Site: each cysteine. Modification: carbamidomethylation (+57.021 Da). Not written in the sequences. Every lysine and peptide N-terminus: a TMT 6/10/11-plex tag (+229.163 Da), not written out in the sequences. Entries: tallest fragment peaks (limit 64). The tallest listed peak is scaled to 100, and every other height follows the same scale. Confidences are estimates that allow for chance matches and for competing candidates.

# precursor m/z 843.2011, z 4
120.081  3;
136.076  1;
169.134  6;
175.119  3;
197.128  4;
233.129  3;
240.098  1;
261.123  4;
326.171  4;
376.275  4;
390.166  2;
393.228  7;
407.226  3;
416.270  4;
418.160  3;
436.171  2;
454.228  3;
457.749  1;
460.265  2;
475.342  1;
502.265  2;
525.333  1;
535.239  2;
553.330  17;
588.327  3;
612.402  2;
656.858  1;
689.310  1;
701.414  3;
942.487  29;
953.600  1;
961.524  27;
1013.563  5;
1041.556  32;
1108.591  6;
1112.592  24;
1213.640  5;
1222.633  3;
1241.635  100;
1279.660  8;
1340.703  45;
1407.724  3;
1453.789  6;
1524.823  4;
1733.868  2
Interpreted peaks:
120.081 F immonium
136.076 Y immonium
169.134 PV-CO internal
175.119 y1
197.128 PV internal
233.129 PY-CO internal
261.123 PY internal
326.171 PVE internal
390.166 PYE internal
407.226 b5(2+)
416.270 b2
454.228 PVEQ internal
460.265 y3
502.265 PYLQ internal
525.333 a3
553.330 b3
588.327 y4
689.310 PYEVAE internal
701.414 y5
942.487 b6
961.524 y7
1013.563 a7
1041.556 b7
1108.591 y8
1112.592 b8
1213.640 a9
1222.633 y9
1241.635 b9
1279.660 y10
1340.703 b10
1407.724 y11
1453.789 b11
1524.823 b12
Call: SVHPYEVAEVIALPVEQGNFPYLQWVR
Posterior probability: 99%
PTMs: only the fixed ones
Chemical formula: C156[13C]4H238N37[15N]O42
Calculated monoisotopic mass: 3368.7760 Da
Intensity explained: 93%
Backbone bonds with an ion: 19 of 26
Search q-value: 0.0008
Protein: Protein CutA (CUTA, O60888)
Protein positions: 139-165
Taxon: Homo sapiens

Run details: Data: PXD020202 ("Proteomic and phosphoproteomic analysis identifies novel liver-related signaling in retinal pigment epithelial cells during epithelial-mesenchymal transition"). The sample derives from Homo sapiens. Experimental condition: strain: hiPSC-derived retinal pigment epithelium (from IMR-90 fibroblast iPSCs); material: cells. Peptides were produced with trypsin as the protease. The mass spectrometer used for acquisition was Q Exactive. Note that fragments of known charge are reported as if singly charged.